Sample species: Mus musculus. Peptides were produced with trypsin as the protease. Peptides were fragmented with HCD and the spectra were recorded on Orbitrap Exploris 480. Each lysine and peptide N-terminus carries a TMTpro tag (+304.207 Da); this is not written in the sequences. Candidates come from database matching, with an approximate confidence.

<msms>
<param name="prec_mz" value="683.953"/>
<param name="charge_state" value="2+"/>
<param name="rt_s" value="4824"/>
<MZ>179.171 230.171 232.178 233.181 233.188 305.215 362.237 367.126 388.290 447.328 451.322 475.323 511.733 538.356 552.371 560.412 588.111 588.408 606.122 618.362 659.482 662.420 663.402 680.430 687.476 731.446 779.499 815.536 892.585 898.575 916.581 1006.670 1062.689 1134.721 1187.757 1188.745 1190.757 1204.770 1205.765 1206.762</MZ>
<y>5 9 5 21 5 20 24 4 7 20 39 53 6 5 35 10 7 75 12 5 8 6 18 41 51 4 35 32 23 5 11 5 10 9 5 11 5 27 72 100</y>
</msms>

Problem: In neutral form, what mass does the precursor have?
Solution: 1365.891 Da, i.e. (m/z − 1.00728) × 2.

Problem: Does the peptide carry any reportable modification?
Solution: No reportable modification.

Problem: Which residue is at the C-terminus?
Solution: Lysine, symbol K.

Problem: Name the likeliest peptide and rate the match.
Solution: GILVQTK
P(correct): 99%
Competing matches: none close

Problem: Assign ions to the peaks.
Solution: 588.408 = b3 | 475.323 = b2 | 687.476 = b4 | 680.430 = y3 | 451.322 = y1 | 552.371 = y2 | 779.499 = y4 | 815.536 = b5 | 362.237 = b1 | 892.585 = y5 | 305.215 = cleaved tag | 447.328 = a2 | 663.402 = y3-NH3 | 916.581 = b6 | 560.412 = a3 | 659.482 = a4 | 662.420 = y3-H2O | 898.575 = b6-H2O

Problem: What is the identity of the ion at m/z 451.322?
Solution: The peak at m/z 451.322 belongs to y1, i.e. the last residue (K), charge 1+.